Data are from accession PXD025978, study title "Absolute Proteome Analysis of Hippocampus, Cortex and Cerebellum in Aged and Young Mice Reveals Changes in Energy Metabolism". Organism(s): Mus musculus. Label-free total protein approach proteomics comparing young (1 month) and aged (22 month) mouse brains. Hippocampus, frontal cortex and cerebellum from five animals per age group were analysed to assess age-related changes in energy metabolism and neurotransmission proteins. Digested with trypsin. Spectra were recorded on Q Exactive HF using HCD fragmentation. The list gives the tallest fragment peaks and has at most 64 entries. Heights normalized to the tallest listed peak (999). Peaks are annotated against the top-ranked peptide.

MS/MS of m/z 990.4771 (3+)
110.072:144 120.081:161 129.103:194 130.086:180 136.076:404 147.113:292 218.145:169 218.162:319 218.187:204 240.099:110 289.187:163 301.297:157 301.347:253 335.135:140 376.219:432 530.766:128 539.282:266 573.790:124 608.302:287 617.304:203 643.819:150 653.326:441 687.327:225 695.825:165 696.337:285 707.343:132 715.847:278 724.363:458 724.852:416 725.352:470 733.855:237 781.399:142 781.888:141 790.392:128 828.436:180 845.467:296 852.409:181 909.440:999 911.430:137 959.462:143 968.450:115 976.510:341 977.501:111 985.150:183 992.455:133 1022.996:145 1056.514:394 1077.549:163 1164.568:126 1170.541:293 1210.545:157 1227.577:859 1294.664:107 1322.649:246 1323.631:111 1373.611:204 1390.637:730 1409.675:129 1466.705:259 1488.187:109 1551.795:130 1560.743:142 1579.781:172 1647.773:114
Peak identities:
- immonium F, 120.08
- y1-H2O, 129.10
- y1-NH3, 130.09
- immonium Y, 136.08
- y1, 147.11
- y3, 289.19
- int. NYG, 335.14
- y4, 376.22
- b9-NH3²⁺, 530.77
- y5, 539.28
- b10-H2O²⁺, 573.79
- b11-H2O²⁺, 617.30
- y6, 653.33
- y13²⁺, 695.83
- b13-H2O²⁺, 696.34
- y7-NH3, 707.34
- y7, 724.36
- b14-H2O²⁺, 724.85
- b14-NH3²⁺, 725.35
- b14²⁺, 733.86
- b15-H2O²⁺, 781.40
- b15-NH3²⁺, 781.89
- b15²⁺, 790.39
- b7-NH3, 828.44
- b7, 845.47
- y8, 852.41
- y9, 909.44
- b8-NH3, 959.46
- b8, 976.51
- y10, 1056.51
- b9, 1077.55
- b10, 1164.57
- y11, 1170.54
- y12-NH3, 1210.55
- y12, 1227.58
- b12, 1322.65
- y13-NH3, 1373.61
- y13, 1390.64
- b13, 1409.68
- b14, 1466.71
- a15, 1551.80
- y15, 1560.74
- b15, 1579.78
- y16, 1647.77
First choice: QNYGRILMTSSASGIYGNFGQANYSAAK, probability 99%
Chemical formula: C129H197N37O42S | Calculated monoisotopic mass: 2968.4138 Da | Explained intensity: 78% | Source protein: Peroxisomal multifunctional enzyme type 2 (Hsd17b4, P51660) | Residues: 141-168 | Neutral mass: 2968.409 Da